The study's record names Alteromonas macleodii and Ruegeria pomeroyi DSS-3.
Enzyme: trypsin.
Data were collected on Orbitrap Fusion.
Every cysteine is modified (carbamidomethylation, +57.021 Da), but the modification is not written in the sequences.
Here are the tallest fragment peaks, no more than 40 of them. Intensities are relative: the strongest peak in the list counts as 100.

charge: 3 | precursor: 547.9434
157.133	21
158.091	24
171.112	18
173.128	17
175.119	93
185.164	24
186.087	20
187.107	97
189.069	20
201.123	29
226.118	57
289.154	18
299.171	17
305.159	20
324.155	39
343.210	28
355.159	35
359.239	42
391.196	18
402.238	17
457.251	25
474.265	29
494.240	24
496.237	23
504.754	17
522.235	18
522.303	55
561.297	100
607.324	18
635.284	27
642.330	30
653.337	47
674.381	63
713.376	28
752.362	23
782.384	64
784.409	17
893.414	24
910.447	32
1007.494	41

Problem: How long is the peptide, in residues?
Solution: A total of 14 residues.

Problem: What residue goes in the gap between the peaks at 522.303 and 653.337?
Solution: The step is 131.034; methionine (M) has residue mass 131.040 and matches it.

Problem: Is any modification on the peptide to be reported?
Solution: None to report.

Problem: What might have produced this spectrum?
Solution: MGIGYLPQEMSIFR [0.99]

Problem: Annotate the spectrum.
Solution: y1+ = 175.119, y6+ = 782.384, y4+ = 522.303, y5+ = 653.337, y8+ = 1007.494, internal-PQE = 355.159, y7+ = 910.447, y10++ = 642.330, y1-NH3+ = 158.091, y7-NH3+ = 893.414, a5+ = 494.240, y2-NH3+ = 305.159, b2+ = 189.069, b5+ = 522.235, internal-GIGY = 391.196

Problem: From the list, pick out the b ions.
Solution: b2 and b5.

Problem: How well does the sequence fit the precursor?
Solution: theoretical_mz=547.9424; error=+1.8 ppm.

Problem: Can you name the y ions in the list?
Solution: y1, y4, y5, y6, y7, y8 and y10.